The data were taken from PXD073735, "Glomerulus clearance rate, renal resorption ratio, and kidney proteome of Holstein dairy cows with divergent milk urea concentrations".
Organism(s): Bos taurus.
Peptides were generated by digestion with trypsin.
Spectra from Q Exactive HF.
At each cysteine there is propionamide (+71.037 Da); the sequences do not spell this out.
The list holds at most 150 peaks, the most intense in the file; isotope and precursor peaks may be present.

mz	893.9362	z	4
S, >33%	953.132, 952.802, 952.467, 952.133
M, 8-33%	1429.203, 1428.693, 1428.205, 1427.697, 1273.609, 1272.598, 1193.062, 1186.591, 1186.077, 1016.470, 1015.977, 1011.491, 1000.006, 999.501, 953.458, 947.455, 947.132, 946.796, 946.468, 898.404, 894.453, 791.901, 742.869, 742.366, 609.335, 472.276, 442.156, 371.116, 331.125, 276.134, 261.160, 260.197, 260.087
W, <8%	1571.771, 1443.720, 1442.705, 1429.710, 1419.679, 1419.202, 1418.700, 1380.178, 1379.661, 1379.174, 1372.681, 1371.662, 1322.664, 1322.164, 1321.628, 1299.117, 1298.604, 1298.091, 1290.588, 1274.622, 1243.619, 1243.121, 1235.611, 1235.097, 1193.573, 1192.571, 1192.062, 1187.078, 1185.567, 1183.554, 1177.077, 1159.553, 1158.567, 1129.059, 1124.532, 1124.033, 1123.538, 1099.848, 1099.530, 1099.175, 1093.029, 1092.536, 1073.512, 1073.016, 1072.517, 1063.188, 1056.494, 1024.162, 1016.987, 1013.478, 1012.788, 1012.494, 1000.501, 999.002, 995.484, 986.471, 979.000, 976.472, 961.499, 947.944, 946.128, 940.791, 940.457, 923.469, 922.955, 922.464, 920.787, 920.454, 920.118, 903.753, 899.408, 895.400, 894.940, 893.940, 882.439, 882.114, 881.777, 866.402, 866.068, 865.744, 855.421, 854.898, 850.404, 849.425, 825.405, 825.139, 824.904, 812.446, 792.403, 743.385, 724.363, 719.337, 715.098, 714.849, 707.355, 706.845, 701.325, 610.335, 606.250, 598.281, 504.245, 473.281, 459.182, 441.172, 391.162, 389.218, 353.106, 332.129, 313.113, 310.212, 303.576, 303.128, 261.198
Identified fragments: 260.197 = y2 +IK | 472.276 = y4 +PD | 609.335 = y5 +H | 724.363 = y6 +D | 898.404 = y7 +C | 1011.491 = y8 +I | 1158.567 = y9 +F | 1272.598 = y10 +N | 1371.662 = y11 +V | 1442.705 = y12 +A | 1571.771 = y13 +E | 854.898 = y14++ +H | 947.455 = y16++ +GQ | 1015.977 = y17++ +H | 1072.517 = y18++ +I | 1129.059 = y19++ +I | 1186.077 = y20++ +N | 1379.174 = y24++ | 1427.697 = y25++ +P | 952.133 = y25+++ | 261.160 = b2 +LF | 389.218 = b3 +Q | 504.245 = b4 +D | 719.337 = b7 +SGA | 1177.077 = y20-H2O++ | 1418.700 = y25-H2O++ | 701.325 = b7-H2O | 1092.536 = b21-H2O++ | 893.940 = p++++ | 260.087 = int(DSG) | 276.134 = int(FQ) | 313.113 = int(QDS-H2O) | 331.125 = int(QDS) | 391.162 = int(FQD) | 598.281 = int(PDGTLN) | 261.198 = y2 M+1 | 332.129 = int(QDS) M+1 | 473.281 = y4 M+1 | 610.335 = y5 M+1 | 899.408 = y7 M+1 | 952.467 = y25+++ M+1 | 952.802 = y25+++ M+2 | 953.132 = y25+++ M+3 | 1012.494 = y8 M+1 | 1016.470 = y17++ M+1 | 1073.016 = y18++ M+1 | 1073.512 = y18++ M+2 | 1093.029 = b21-H2O++ M+1 | 1273.609 = y10 M+1 | 1274.622 = y10 M+2 | 1419.202 = y25-H2O++ M+1 | 1428.205 = y25++ M+1 | 1443.720 = y12 M+1
Best hit: LFQDSGAPDGTLNIIHGQHEAVNFICDHPDIK 99%
PTMs: only the fixed ones | Monoisotopic mass: 3571.7154 Da